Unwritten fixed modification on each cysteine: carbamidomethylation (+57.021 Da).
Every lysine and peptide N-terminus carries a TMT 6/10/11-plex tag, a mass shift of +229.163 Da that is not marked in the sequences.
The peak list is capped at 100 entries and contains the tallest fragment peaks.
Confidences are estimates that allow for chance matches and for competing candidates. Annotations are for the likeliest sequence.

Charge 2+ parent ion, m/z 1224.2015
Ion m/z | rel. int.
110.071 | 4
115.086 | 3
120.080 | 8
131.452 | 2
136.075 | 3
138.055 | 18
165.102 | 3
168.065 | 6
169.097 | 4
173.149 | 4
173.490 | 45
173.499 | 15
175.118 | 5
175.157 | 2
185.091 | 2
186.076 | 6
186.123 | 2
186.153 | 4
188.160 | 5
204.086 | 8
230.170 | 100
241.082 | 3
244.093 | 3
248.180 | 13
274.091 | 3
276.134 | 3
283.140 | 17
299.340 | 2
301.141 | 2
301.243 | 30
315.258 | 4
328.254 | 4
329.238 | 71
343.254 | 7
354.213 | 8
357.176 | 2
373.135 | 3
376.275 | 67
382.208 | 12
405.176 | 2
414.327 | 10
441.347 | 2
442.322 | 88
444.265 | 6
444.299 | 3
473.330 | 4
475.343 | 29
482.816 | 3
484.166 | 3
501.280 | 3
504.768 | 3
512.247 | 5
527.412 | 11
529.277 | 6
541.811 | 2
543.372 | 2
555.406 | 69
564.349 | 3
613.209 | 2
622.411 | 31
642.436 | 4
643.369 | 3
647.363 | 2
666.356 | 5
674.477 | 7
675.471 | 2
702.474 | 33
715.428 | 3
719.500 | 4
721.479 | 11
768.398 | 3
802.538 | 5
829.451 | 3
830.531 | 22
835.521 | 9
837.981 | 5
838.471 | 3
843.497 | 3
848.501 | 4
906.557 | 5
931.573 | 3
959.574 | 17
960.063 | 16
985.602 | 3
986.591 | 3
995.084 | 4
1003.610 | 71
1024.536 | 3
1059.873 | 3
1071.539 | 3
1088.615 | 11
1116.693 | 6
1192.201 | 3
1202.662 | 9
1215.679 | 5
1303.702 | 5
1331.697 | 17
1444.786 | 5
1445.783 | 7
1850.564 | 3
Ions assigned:
120.080  F immonium
169.097  PA internal
230.170  whole tag
244.093  EN internal
276.134  FQ internal
283.140  PAN internal
301.243  a1
329.238  b1
357.176  NEI internal
373.135  EEN internal
376.275  y1
382.208  PANV internal
405.176  FQE internal
414.327  a2
442.322  b2
475.343  y2
527.412  a3
529.277  PANVF internal
555.406  b3
622.411  y3
674.477  a4
702.474  b4
721.479  y4
802.538  a5
830.531  b5
835.521  y5
906.557  y6
931.573  a6
959.574  b6
986.591  y7-NH3
1003.610  y7
1088.615  b7
1116.693  y8
1202.662  b8
1215.679  prec-NH3^2+
1303.702  a9
1331.697  b9
1444.786  b10
1445.783  b10 iso1
Match: VLIFQEENEIPANVFVK (99%)
Formula: C109[13C]8H185N23[15N]2O31; Calculated mass: 2446.3877 Da; Error: +0.3 ppm; Cleavages seen: 16 of 16; Stretches of unproven order: none

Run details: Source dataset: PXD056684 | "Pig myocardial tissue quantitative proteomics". Species of origin: Sus scrofa domesticus. Conditions of this sample: strain: Large White; material: myocardial tissue. Digest: trypsin. How were the spectra acquired? On Orbitrap Fusion, using HCD.